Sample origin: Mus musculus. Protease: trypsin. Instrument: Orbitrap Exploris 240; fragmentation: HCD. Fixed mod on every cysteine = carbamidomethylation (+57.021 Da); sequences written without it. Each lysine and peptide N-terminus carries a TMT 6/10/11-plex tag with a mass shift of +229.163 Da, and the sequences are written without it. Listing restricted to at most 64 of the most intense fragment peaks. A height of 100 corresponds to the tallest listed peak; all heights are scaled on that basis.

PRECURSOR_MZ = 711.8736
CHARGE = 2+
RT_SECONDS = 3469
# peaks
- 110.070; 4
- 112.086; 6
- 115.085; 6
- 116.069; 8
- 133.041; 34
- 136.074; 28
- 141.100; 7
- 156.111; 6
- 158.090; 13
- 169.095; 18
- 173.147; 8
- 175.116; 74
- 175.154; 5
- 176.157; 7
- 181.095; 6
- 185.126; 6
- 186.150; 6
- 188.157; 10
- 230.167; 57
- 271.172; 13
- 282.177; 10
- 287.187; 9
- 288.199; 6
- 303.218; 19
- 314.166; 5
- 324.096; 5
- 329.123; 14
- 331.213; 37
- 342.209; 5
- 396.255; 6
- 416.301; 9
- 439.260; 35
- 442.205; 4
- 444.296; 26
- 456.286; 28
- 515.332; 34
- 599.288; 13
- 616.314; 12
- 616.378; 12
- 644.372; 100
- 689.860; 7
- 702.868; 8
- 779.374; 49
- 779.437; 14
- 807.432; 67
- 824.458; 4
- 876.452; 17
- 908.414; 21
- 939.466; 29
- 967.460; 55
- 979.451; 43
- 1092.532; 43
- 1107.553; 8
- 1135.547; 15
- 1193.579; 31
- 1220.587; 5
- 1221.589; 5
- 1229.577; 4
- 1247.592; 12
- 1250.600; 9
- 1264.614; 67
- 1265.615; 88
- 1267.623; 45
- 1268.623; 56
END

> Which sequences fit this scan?
TLAEYCPALR
Match confidence: 99%
Other candidates: nothing close

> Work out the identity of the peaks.
112.086 imm(R-NH3), 133.041 imm(C(cam)), 136.074 imm(Y), 141.100 int(PA-CO), 158.090 y1-NH3, 169.095 int(PA), 175.116 y1, 185.126 int(LA), 230.167 whole tag, 271.172 y2-NH3, 282.177 int(PAL), 288.199 y2, 303.218 a1, 314.166 int(LAE), 324.096 int(YC), 329.123 int(CPA), 331.213 b1, 342.209 y3-NH3, 416.301 a2, 439.260 y4-NH3, 442.205 int(CPAL), 444.296 b2, 456.286 y4, 515.332 b3, 599.288 y5-NH3, 616.314 y5, 616.378 a4, 644.372 b4, 702.868 prec-H2O++, 779.374 y6, 779.437 a5, 807.432 b5, 908.414 y7, 939.466 a6, 967.460 b6, 979.451 y8, 1092.532 y9, 1107.553 a8, 1135.547 b8

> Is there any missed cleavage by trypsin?
None were missed.

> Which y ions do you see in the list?
y1, y2, y4, y5, y6, y7, y8 and y9.

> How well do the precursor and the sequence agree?
Calc. m/z 711.8843, error -15.0 ppm.